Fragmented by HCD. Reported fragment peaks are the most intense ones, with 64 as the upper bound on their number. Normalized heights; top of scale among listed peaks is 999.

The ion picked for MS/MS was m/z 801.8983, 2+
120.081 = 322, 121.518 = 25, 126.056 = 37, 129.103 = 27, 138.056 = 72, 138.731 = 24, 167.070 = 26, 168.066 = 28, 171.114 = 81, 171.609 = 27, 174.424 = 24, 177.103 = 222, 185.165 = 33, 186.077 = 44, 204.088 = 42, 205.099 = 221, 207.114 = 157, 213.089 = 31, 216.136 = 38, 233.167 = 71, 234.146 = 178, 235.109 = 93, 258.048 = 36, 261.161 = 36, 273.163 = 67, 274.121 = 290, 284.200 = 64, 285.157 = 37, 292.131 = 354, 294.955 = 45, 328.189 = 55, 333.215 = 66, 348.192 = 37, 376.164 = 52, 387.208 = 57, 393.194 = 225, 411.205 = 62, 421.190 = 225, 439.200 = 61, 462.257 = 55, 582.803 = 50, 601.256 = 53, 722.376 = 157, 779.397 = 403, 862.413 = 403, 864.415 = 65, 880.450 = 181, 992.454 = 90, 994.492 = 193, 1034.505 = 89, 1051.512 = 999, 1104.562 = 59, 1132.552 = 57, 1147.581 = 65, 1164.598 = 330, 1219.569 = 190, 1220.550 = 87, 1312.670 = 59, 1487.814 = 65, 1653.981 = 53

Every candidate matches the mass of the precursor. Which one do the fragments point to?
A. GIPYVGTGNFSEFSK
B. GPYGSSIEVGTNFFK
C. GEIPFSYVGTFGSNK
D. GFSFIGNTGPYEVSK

(D)
Match counts for b and y ions: 2 for A, 0 for B, 2 for C and 13 for D.

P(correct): 0.99
Peak identities: 1051.512 [y(10)+], 779.397 [y(7)+], 292.131 [b(3)+], 1164.598 [y(11)+], 120.081 [imm F], 274.121 [b(3)-H2O+], 421.190 [b(4)-H2O+], 177.103 [a(2)+], 205.099 [b(2)+], 994.492 [y(9)+], 880.450 [y(8)+], 234.146 [y(2)+], 722.376 [y(6)+], 207.114 [int FS-CO], 235.109 [int FS], 171.114 [int IG], 233.167 [int FI-CO], 333.215 [y(3)+], 1147.581 [y(11)-NH3+], 411.205 [a(4)+], 439.200 [b(4)+], 462.257 [y(4)+], 582.803 [y(11)++], 216.136 [y(2)-H2O+], 285.157 [int IGN], 348.192 [int SFI], 261.161 [int FI], 129.103 [y(1)-H2O+]